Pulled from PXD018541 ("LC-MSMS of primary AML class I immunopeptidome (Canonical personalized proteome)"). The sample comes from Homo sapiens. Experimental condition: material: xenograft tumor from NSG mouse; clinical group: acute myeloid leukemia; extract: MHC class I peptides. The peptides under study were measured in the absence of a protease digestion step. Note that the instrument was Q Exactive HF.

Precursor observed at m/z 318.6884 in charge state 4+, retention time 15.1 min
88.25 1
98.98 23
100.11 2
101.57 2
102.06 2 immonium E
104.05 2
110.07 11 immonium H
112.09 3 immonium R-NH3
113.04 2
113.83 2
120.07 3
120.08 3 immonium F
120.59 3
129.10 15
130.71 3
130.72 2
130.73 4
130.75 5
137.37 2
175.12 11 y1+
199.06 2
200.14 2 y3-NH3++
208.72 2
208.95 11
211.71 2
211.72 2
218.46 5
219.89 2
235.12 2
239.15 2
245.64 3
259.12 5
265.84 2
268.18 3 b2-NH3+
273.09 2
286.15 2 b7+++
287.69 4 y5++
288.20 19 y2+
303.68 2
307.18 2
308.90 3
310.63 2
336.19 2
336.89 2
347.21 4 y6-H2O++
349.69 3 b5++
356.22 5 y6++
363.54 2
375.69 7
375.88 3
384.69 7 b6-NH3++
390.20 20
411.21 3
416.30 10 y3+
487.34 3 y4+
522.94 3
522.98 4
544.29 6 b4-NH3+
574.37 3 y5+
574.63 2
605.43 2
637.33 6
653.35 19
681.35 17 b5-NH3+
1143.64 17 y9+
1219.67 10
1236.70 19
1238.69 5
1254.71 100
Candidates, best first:
* KRFEHSAKLR [99%]
Modifications: none
Error: -1.1 ppm
Explained intensity: 29%
Backbone bonds with an ion: 7 of 9
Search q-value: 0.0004
Source protein: Ubiquitin carboxyl-terminal hydrolase 22 (USP22, Q9UPT9)
Residues whose order the peaks leave open: R2-E4